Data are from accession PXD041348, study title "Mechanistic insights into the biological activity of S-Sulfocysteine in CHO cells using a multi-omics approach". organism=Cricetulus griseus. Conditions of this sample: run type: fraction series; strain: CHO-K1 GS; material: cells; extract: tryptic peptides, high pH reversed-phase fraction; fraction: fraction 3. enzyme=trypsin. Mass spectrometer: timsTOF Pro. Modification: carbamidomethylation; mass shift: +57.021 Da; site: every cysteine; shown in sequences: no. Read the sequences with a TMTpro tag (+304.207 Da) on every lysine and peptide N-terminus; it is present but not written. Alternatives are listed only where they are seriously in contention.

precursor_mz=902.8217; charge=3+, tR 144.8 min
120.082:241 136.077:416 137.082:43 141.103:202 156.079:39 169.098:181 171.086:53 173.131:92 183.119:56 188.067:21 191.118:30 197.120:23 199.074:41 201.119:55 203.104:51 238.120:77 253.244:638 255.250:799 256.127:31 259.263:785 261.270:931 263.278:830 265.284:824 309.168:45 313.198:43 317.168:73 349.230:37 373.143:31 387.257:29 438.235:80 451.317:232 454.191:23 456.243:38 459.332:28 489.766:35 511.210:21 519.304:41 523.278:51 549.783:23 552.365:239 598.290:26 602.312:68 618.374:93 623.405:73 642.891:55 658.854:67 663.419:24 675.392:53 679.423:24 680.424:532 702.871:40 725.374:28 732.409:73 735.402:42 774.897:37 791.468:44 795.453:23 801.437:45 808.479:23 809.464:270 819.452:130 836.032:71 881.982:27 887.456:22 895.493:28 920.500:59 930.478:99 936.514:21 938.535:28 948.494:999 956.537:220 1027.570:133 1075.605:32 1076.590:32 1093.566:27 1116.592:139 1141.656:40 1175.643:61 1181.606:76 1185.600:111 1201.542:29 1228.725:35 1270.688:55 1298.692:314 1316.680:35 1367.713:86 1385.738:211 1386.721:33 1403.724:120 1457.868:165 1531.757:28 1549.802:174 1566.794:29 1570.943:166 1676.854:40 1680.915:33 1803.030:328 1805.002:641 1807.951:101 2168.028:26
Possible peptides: {"VDVGGSEPASLSYLAFEGATK": "99%"}
PTMs: only the fixed ones
Calculated monoisotopic mass: 2705.4409 Da
Error: +0.9 ppm
Matched intensity: 36%
Backbone bonds with an ion: 17 of 20
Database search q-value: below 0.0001
Source protein: Exosome complex component RRP40 (Exosc3, A0A3L7I3A1)
Protein's organism: Cricetulus griseus
Neutral mass: 2705.443 Da
Residues the ladder does not order: V1-D2, P8-A9, S10-L11
Explained peaks: 120.08 -> F immonium, 136.08 -> Y immonium, 137.08 -> Y immonium 13C, 256.13 -> internal PAS, 451.32 -> y1, 456.24 -> internal PASLS, 519.30 -> b2, 552.37 -> y2, 618.37 -> b3, 623.41 -> y3, 675.39 -> b4, 680.42 -> y4, 732.41 -> b5, 791.47 -> y5-18, 801.44 -> b6-18, 809.46 -> y5, 819.45 -> b6, 920.50 -> a7, 930.48 -> b7-18, 938.54 -> y6-18, 948.49 -> b7, 956.54 -> y6, 1027.57 -> y7, 1116.59 -> b9, 1185.60 -> b10-18, 1298.69 -> b11-18, 1316.68 -> b11, 1385.74 -> b12-18, 1403.72 -> b12, 1566.79 -> b13